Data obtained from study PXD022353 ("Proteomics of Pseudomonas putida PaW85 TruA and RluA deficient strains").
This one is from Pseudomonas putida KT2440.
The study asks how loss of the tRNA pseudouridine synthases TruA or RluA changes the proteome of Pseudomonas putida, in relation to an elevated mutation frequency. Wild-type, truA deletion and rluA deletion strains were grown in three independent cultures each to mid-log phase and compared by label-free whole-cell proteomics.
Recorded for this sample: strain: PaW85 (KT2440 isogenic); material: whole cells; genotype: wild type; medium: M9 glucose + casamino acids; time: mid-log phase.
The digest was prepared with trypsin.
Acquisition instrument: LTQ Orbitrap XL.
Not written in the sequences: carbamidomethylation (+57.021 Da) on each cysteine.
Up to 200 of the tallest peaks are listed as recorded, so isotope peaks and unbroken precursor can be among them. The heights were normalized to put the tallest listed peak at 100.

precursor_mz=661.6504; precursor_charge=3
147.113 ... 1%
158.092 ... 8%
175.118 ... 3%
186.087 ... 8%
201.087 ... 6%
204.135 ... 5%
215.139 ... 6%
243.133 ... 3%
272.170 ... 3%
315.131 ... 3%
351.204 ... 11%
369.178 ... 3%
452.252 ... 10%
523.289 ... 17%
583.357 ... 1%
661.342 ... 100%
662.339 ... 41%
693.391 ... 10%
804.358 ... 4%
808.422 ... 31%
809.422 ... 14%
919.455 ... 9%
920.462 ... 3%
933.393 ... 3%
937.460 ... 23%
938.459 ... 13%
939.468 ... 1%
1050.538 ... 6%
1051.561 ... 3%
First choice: NAESMSLAEIEN(deam)GIATFGK
How sure: firm, 99%
Elemental formula: C84H135N21O32S
Monoisotopic mass: 1981.9303 Da
Precursor error: -0.5 ppm
Bonds covered: 12 of 18
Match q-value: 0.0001
Source protein: Dihydrolipoyllysine-residue succinyltransferase component of 2-oxoglutarate dehydrogenase complex (sucB, Q88FB0)
Protein's organism: Pseudomonas putida
Measured neutral mass: 1981.929 Da
Order taken from the database: N1-A2, S4-A8, G13-I14
Annotation: y(1) = 147.11; y(2) = 204.14; y(3) = 351.20; y(4) = 452.25; y(5) = 523.29; y(7) = 693.39; y(8) = 808.42; y(9) = 937.46; y(10) = 1050.54; b(2) = 186.09; b(3) = 315.13; b(8) = 804.36; b(9) = 933.39; y(9)-H2O = 919.46; a(2) = 158.09; internal-AE = 201.09; internal-EI-CO = 215.14; internal-EI = 243.13; y(8) iso1 = 809.42; y(9)-H2O iso1 = 920.46; y(9) iso1 = 938.46; y(9) iso2 = 939.47